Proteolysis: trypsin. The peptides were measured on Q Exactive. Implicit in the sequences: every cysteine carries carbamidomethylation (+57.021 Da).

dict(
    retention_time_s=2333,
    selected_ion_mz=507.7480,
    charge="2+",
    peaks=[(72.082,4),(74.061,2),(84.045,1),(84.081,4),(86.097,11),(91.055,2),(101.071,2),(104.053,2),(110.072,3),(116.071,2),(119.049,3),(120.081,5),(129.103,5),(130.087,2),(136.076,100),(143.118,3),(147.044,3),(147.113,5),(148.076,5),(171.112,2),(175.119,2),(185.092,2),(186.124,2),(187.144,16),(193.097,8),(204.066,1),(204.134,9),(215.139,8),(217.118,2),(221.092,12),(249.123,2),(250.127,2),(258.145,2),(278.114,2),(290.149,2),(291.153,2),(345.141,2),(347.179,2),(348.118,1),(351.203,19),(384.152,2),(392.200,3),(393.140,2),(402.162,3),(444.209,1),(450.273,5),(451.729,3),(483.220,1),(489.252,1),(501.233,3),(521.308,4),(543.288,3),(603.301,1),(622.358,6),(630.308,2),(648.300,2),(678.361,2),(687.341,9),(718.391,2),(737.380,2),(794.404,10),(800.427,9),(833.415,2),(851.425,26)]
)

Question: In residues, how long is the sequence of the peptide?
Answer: Its length is 10 residues.

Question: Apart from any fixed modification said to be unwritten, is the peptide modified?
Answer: Negative.

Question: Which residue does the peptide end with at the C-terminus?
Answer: It is lysine (K).

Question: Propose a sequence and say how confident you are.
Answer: YGGDTAVFGK
P(correct): 99%

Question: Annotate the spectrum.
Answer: V immonium 72.082; T immonium 74.061; K-NH3 immonium 84.081; F immonium 120.081; y1-H2O 129.103; y1-NH3 130.087; Y immonium 136.076; int(AV-CO) 143.118; y1 147.113; int(AV) 171.112; y2-H2O 186.124; a2 193.097; y2 204.134; b2 221.092; b3 278.114; int(GDTA) 345.141; y3 351.203; b4 393.140; y4 450.273; y5 521.308; y6 622.358; y7 737.380; y8 794.404; y9-H2O 833.415; y9 851.425

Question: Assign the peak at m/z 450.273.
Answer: What appears at m/z 450.273 is y4, namely the last 4 residues (VFGK), charge 1+.

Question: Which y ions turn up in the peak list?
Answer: y1, y2, y3, y4, y5, y6, y7, y8 and y9.

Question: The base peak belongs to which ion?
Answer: The peak at m/z 136.076 is assigned to Y immonium, which represents the immonium ion of tyrosine.